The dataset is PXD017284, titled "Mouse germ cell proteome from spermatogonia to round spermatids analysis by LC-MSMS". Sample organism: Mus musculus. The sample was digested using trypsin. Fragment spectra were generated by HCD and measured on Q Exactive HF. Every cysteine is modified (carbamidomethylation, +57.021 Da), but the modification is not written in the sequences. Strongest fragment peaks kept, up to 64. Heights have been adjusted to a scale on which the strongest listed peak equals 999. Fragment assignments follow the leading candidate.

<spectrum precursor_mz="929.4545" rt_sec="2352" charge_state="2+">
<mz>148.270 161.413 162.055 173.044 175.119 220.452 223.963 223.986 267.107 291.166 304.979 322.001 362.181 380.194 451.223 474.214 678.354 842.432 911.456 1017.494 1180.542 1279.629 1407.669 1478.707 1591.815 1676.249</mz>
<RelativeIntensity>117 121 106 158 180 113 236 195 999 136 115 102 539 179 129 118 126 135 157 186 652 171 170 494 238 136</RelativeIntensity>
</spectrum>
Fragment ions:
| m/z | ion |
|---|---|
| 175.119 | y1 +R |
| 1017.494 | y9 |
| 1180.542 | y10 +Y |
| 1279.629 | y11 +V |
| 1407.669 | y12 +Q |
| 1478.707 | y13 +A |
| 1591.815 | y14 +L |
| 267.107 | b2 +HE |
| 380.194 | b3 +L |
| 451.223 | b4 +A |
| 678.354 | b6 +QV |
| 362.181 | b3-H2O |
Peptide call: HELAQVYSTNNPSELR - 90%
Modified residues: none
Calculated mass: 1856.9017 Da
Precursor mass error: -3.9 ppm
Explained intensity: 68%
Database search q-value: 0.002
Cleavage: one end was not made by the enzyme